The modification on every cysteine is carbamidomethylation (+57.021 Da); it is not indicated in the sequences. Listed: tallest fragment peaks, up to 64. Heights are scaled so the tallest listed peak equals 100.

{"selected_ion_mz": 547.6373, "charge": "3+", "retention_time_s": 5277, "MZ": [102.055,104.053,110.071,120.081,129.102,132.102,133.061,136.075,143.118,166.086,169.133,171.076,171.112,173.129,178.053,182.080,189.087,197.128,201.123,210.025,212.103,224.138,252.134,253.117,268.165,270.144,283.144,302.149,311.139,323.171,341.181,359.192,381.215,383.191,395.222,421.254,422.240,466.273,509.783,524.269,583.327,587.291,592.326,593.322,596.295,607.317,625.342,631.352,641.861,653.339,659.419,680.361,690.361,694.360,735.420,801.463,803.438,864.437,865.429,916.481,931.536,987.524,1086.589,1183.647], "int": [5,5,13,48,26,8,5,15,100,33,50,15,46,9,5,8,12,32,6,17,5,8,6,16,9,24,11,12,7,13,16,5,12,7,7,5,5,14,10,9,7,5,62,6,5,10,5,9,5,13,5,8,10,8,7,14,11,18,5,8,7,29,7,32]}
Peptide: AVSTVPVADGLHLKSF, 0.99
Modifications: none; Chemical formula: C75H121N19O22; Theoretical neutral mass: 1639.8934 Da; Mass error: -2.0 ppm; Matched intensity: 65%; Bond coverage: 11 of 15; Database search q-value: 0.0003; Protein match: N(G),N(G)-dimethylarginine dimethylaminohydrolase 1 (DDAH1, O94760); Protein's organism: Homo sapiens; Order taken from the database: A1-V2, S3-T4, G10-L11, H12-L13
Assignments: 110.071 [Imm-H]; 120.081 [Imm-F]; 143.118 [a2]; 166.086 [y1]; 169.133 [int(VP-CO)]; 171.076 [int(ST-H2O)]; 171.112 [b2]; 173.129 [int(TV-CO)]; 189.087 [int(ST)]; 197.128 [int(VP)]; 201.123 [int(TV)]; 253.117 [y2]; 268.165 [int(PVA)]; 341.181 [b4-H2O]; 359.192 [b4]; 381.215 [y3]; 383.191 [int(PVAD)]; 421.254 [int(GLHL)]; 466.273 [int(HLKS)]; 583.327 [y11-H2O 2+]; 592.326 [y11 2+]; 631.352 [y5]; 641.861 [y12 2+]; 801.463 [y7]; 916.481 [y8]; 987.524 [y9]; 1086.589 [y10]; 1183.647 [y11]

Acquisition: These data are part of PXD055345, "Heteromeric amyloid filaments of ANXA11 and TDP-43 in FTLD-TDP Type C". Sample from Homo sapiens. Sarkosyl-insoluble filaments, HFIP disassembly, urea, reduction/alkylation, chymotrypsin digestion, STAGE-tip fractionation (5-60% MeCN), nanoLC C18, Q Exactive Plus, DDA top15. Experimental condition: material: prefrontal cortex, sarkosyl-insoluble filament extract; clinical group: FTLD-TDP type C; extract: sarkosyl-insoluble, chymotrypsin digest; fraction: 1. The protein sample was treated with chymotrypsin for digestion. The mass spectrometer used was Q Exactive Plus, with HCD as the fragmentation method.